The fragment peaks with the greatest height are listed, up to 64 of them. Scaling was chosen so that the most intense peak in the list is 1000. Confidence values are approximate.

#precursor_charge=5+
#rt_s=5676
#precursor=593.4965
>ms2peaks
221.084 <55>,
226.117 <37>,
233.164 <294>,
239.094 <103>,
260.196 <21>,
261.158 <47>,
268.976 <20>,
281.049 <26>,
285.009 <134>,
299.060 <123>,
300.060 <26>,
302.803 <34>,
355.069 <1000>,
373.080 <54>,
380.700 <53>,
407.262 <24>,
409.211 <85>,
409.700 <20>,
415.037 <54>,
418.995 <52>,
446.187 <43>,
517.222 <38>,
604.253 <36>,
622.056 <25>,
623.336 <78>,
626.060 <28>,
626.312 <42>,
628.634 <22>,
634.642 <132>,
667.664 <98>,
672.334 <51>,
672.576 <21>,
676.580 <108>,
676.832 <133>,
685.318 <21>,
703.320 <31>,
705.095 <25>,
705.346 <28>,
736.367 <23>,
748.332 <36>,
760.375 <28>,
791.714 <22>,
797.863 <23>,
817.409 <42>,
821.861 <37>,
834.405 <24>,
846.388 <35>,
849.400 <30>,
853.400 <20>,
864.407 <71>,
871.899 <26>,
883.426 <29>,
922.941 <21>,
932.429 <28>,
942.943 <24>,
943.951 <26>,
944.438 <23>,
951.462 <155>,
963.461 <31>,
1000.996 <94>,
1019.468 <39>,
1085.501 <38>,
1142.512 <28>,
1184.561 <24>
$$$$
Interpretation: FISDKDASVVGFFRDLFSDGHSEFLK 99%
Modified residues: none; Chemical formula: C137H199N33O41; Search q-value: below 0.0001; Protein: Protein disulfide-isomerase A3 (Pdia3, P27773); Protein positions: 148-173; Taxon: Mus musculus; Precursor neutral mass: 2962.446 Da
Matched peaks:
* 233.164 = a2+
* 951.462 = y16++
* 634.642 = y16+++
* 667.664 = y17+++
* 1000.996 = y17++
* 409.211 = y7++
* 623.336 = y5+
* 864.407 = b8+
* 380.700 = y6++
* 261.158 = b2+
* 446.187 = internal-SDKD
* 817.409 = y7+
* 1019.468 = y9+
* 846.388 = b8-H2O+
* 963.461 = b9+
* 849.400 = y14++
* 932.429 = y8+
* 407.262 = y3+
* 834.405 = y22+++
* 942.943 = y16-NH3++
* 791.714 = y21+++
* 260.196 = y2+
* 922.941 = y15++

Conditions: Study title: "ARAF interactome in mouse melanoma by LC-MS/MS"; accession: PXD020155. The sample material stems from Mus musculus. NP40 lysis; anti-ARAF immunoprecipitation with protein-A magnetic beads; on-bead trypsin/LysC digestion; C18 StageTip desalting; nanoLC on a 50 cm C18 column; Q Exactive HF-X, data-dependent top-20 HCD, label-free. The sample: strain: NRAS-mutated mouse melanoma cells; material: cultured melanoma cells; medium: HAM F-12 with 10% fetal bovine serum; extract: anti-ARAF immunoprecipitation, on-bead tryptic digest. Proteolysis: trypsin. Instrument: Q Exactive HF-X, HCD.